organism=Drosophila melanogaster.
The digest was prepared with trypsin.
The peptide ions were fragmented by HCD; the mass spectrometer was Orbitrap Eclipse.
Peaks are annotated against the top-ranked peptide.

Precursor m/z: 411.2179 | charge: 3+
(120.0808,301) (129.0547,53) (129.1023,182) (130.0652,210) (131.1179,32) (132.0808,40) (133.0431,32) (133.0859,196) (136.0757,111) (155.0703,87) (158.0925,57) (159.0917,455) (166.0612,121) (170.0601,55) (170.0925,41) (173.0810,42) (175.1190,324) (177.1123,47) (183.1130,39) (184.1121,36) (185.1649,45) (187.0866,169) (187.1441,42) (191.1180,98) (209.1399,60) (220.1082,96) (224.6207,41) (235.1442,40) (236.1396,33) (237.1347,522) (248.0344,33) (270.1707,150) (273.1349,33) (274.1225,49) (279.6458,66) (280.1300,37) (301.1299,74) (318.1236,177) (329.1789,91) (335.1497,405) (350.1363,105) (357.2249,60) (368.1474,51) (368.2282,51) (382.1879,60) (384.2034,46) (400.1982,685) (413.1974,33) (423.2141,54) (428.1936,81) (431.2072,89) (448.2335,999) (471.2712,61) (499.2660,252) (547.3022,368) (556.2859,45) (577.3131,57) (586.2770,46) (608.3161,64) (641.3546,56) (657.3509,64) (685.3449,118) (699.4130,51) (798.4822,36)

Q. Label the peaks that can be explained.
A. y1 = 175.12, y2 = 335.15, y3 = 448.23, y3(2+) = 224.62, y4 = 547.30, b2 = 237.13, b3 = 400.20, b4 = 499.27, b5 = 685.34, y1-NH3 = 158.09, y2-NH3 = 318.12, y3-NH3 = 431.21, b3-H2O = 382.19, a2 = 209.14, a4 = 471.27, a5 = 657.35, int. HY-CO = 273.13, int. LC(cam) = 274.12, int. HY = 301.13, int. HYVW = 586.28, imm. C(cam) = 133.04, imm. Y = 136.08, imm. W = 159.09

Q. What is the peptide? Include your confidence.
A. VHYVWVLC(cam)R
Confidence: 99%
Also possible: none

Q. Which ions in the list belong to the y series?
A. y1, y2, y3 and y4.